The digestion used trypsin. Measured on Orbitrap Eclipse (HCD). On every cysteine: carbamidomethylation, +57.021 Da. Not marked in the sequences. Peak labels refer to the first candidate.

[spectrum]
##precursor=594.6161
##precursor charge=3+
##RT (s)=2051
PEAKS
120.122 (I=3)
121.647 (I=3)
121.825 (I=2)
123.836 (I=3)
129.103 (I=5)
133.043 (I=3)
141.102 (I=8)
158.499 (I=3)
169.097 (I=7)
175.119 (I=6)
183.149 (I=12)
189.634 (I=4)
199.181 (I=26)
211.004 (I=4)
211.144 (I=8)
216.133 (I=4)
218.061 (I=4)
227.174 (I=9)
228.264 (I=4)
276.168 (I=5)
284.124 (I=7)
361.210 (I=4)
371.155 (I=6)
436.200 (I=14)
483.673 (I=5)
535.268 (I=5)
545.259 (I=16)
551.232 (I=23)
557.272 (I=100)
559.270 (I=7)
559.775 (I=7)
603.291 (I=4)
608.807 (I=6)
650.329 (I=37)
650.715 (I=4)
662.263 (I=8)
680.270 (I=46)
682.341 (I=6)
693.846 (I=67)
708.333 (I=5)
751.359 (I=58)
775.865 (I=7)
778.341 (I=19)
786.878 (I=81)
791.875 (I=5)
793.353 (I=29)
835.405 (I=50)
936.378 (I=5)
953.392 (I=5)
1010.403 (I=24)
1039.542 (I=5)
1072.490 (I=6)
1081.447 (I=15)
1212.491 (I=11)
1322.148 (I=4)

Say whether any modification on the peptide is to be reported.
No modifications to list.

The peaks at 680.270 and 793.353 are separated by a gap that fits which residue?
Gap: 113.083 | Match: leucine or isoleucine (L/I) | Residue mass: 113.084

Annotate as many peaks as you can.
{"175.12": "y1", "276.17": "y2", "436.20": "y3", "551.23": "y4", "680.27": "y5", "793.35": "y6", "953.39": "y7", "1010.40": "y8", "1081.45": "y9", "1212.49": "y10", "778.34": "y13^2+", "227.17": "b2", "662.26": "y5-H2O", "199.18": "a2", "133.04": "C(cam) immonium"}

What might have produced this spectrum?
  LLSKQMAGCLEDCTR (secure)

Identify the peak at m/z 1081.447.
m/z 1081.447 is y9: the last 9 residues (AGCLEDCTR), charge 1+.

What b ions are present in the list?
b2.

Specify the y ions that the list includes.
y1, y2, y3, y4, y5, y6, y7, y8, y9, y10 and y13.

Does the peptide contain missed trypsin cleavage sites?
1 missed: after K4.